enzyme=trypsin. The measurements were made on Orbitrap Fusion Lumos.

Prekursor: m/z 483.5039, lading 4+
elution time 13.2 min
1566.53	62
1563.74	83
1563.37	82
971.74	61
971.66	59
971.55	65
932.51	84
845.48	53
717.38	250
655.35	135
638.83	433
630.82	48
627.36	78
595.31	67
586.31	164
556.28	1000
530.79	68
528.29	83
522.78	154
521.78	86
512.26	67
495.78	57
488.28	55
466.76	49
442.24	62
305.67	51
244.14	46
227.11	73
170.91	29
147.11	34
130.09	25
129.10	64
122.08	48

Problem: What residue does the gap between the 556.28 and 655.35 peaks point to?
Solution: The two peaks differ by 99.07; this matches valine (V), residue mass 99.07.

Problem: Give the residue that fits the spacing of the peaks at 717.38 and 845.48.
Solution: Measured gap 128.10 versus residue mass 128.09: a match to lysine (K).

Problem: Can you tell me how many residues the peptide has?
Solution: Residues: 17.

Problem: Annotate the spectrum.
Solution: 147.11 y1 +K; 488.28 y4 +NQV; 717.38 y6 +TQ; 845.48 y7 +K; 932.51 y8 +S; 466.76 y8^2; 530.79 y9^2 +Q; 595.31 y10^2 +E; 638.83 y11^2 +S; 244.14 b2 +SR; 442.24 b4 +PT; 556.28 b5 +N; 655.35 b6 +V; 129.10 y1-H2O; 130.09 y1-NH3; 521.78 y9-H2O^2; 586.31 y10-H2O^2; 227.11 b2-NH3; 528.29 a5; 627.36 a6

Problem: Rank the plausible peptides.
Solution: SRPTNVSEQSKTQNQVK - 0.99

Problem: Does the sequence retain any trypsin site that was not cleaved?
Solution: The missed-cleavage count is 1, with no cut after K11.

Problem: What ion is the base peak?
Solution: You are looking at b5 at m/z 556.28, which corresponds to the first 5 residues (SRPTN), charge 1+.

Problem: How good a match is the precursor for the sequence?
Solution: A theoretical m/z of 483.5040 puts the error at -0.2 ppm.

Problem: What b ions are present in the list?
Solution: b2, b4, b5 and b6.